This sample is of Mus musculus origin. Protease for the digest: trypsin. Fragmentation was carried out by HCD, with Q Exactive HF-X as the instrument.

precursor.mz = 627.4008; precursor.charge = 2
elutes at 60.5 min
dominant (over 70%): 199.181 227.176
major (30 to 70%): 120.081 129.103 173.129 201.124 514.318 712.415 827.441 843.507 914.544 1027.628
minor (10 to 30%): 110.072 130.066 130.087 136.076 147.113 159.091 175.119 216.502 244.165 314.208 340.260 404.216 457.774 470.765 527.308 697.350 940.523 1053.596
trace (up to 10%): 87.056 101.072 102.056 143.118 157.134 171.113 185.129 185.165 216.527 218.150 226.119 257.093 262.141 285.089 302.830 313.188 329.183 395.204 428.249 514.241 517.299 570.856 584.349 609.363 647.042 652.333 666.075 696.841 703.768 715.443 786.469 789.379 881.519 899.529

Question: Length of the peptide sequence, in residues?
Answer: Number of residues: 12.

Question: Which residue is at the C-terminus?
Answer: Lysine (K)

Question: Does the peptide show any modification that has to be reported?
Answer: No reportable modification.

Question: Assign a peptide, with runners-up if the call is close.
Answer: LILAGALRIADK
Confidence in the match: very strong
Alternatives: none in contention

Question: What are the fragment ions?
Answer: 147.113 y(1), 262.141 y(2), 715.443 y(6), 843.507 y(8), 914.544 y(9), 457.774 y(9) 2+, 1027.628 y(10), 514.318 y(10) 2+, 570.856 y(11) 2+, 227.176 b(2), 340.260 b(3), 129.103 y(1)-H2O, 130.087 y(1)-NH3, 428.249 y(4)-H2O, 584.349 y(5)-H2O, 199.181 a(2), 313.188 LAGA internal

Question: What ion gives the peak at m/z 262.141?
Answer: m/z 262.141 is y(2): the last 2 residues (DK), charge 1+.